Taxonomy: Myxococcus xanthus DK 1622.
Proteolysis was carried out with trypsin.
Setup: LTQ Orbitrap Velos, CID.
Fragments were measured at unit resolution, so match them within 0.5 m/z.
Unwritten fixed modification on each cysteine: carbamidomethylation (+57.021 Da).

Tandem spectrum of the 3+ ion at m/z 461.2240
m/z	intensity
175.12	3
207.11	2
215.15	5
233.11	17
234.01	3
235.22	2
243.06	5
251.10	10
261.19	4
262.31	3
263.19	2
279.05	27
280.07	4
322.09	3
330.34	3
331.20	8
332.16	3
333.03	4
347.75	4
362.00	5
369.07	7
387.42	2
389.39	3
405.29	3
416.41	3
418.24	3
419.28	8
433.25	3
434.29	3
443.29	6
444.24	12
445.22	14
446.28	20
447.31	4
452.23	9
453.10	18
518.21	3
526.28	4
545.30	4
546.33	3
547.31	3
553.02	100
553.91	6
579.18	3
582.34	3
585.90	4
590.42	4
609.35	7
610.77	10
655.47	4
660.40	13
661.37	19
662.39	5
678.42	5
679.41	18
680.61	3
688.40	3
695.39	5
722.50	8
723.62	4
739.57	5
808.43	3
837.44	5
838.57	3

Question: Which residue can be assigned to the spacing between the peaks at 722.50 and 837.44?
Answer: That is a gap of 114.94, so it matches aspartate (D) (residue mass 115.03).

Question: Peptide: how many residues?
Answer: 13 amino acid residues.

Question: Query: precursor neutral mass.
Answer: 1380.650 Da, i.e. (m/z − 1.00728) × 3.

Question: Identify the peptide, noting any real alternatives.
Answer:
* DAGHDIIDVDGVR, probability 90%

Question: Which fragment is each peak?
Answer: [(175.12, "y1 +R"), (446.28, "y4 +DGV"), (545.30, "y5 +V"), (660.40, "y6 +D"), (444.24, "y8++ +II"), (609.35, "b6"), (722.50, "b7 +I"), (837.44, "b8 +D"), (419.28, "b8++"), (526.28, "b10++ +VD"), (447.31, "y4 isotope"), (723.62, "b7 isotope"), (838.57, "b8 isotope")]

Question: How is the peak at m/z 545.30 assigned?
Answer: m/z 545.30 is due to y5, that is, the last 5 residues (VDGVR), charge 1+.

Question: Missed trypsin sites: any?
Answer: Zero missed sites.

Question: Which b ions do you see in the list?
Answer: b6, b7, b8 and b10.

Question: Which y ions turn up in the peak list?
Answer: y1, y4, y5, y6 and y8.